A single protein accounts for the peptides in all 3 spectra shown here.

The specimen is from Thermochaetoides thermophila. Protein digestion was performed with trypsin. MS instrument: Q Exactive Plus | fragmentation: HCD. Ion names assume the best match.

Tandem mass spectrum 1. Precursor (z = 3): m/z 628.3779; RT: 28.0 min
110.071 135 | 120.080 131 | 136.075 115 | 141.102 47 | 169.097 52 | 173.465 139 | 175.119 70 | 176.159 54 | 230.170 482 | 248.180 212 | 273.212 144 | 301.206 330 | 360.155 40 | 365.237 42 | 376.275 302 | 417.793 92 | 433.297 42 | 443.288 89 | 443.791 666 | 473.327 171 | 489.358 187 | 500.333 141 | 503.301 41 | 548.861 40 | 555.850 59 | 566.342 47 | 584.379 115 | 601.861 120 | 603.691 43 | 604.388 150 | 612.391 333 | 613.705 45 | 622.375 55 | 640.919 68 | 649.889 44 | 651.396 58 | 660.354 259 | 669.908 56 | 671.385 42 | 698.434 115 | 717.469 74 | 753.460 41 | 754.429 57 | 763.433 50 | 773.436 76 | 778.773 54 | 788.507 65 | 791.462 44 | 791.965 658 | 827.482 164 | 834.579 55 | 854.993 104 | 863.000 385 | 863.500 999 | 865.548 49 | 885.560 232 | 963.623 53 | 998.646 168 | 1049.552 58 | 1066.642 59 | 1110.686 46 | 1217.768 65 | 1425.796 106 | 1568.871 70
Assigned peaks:
mz,ion
376.28,y1+ +K[+229.1629]
834.58,y3+ +TK[+229.1629]
417.79,y3++
963.62,y4+ +E
1110.69,y5+ +F
555.85,y5++
612.39,y6++ +L
669.91,y7++ +D
791.97,y9++ +PF
301.21,b1+ +[+229.1629]-A
660.35,b4+ +PFD
773.44,b5+ +L
1049.55,b7+ +FE
754.43,b9++ +TK[+229.1629]
273.21,a1+
622.38,parent-H2O+++
360.16,int(PFD)
120.08,imm(F)
230.17,whole tag
Proposed peptide: [+229.1629]-APFDLFETK[+229.1629]K[+229.1629] - 0.99

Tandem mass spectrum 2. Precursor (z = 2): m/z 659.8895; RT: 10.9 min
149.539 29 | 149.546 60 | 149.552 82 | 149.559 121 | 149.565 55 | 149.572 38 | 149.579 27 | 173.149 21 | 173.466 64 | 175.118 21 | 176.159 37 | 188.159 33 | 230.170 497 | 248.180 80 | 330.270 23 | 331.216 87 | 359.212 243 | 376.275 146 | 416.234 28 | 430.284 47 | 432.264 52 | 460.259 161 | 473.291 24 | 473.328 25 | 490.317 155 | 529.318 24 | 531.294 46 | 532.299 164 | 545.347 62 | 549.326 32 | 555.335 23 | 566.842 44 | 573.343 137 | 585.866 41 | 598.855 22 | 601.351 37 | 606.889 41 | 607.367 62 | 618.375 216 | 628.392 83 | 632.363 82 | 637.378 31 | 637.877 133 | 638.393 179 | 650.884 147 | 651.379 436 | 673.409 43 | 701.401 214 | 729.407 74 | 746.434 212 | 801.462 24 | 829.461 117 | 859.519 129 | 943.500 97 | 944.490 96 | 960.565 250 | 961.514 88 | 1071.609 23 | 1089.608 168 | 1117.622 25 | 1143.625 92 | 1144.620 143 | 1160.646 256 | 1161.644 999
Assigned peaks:
mz,ion
376.28,y1+ +K[+229.1629]
490.32,y2+ +N
618.38,y3+ +Q
746.43,y4+ +Q
859.52,y5+ +L
960.57,y6+ +T
359.21,b1+ +[+229.1629]-E
460.26,b2+ +T
573.34,b3+ +L
701.40,b4+ +Q
829.46,b5+ +Q
943.50,b6+ +N
473.29,y2-NH3+
601.35,y3-NH3+
729.41,y4-NH3+
555.34,b3-H2O+
331.22,a1+
432.26,a2+
545.35,a3+
673.41,a4+
801.46,a5+
650.88,parent-H2O++
651.38,parent-NH3++
230.17,whole tag
Proposed peptide: [+229.1629]-ETLQQNK[+229.1629] - 0.99

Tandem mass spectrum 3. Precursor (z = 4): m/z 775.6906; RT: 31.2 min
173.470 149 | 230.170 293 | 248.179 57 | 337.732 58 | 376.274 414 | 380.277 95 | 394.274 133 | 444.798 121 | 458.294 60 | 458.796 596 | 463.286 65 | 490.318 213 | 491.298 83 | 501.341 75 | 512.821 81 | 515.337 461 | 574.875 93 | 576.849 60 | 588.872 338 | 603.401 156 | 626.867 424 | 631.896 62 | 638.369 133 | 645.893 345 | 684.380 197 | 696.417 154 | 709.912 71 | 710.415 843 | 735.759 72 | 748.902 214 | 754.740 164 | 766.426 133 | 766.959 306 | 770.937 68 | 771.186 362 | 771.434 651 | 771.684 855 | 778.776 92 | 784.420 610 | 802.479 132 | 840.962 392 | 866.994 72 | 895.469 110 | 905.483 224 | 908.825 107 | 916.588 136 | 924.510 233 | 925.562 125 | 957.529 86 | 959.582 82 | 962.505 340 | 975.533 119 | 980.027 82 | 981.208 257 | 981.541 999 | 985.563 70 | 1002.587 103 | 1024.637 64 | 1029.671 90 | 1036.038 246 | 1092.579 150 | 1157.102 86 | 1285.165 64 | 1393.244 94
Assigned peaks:
mz,ion
376.27,y1+ +K[+229.1629]
491.30,y2+ +D
638.37,y3+ +F
766.43,y4+ +Q
895.47,y5+ +E
626.87,y6++ +K[+229.1629]
684.38,y7++ +D
748.90,y8++ +E
784.42,y9++ +A
840.96,y10++ +I
905.48,y11++ +E
962.51,y12++ +N
1036.04,y13++ +F
1092.58,y14++ +L
1157.10,y15++ +E
337.73,b2++ +[+229.1629]-K[+229.1629]S
394.27,b3++ +L
916.59,b4+ +E
458.80,b4++
1029.67,b5+ +L
515.34,b5++
588.87,b6++ +F
645.89,b7++ +N
710.42,b8++ +E
766.96,b9++ +I
802.48,b10++ +A
866.99,b11++ +E
924.51,b12++ +D
735.76,b13+++ +K[+229.1629]
778.78,b14+++ +E
908.83,b17+++ +QFD
771.19,parent-H2O++++
771.43,parent-NH3++++
230.17,whole tag
771.68,parent-NH3++++ isotope
Proposed peptide: [+229.1629]-K[+229.1629]SLELFNEIAEDK[+229.1629]EQFDK[+229.1629] - 0.99

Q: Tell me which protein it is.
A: Heat shock protein hsp90-like protein (CTHT_0068330, G0SH15, Chaetomium thermophilum).

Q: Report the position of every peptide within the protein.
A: APFDLFETKK (328-337), ETLQQNK (382-388), KSLELFNEIAEDKEQFDK (400-417).

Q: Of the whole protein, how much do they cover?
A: 35 of 709 amino acid residues (5%).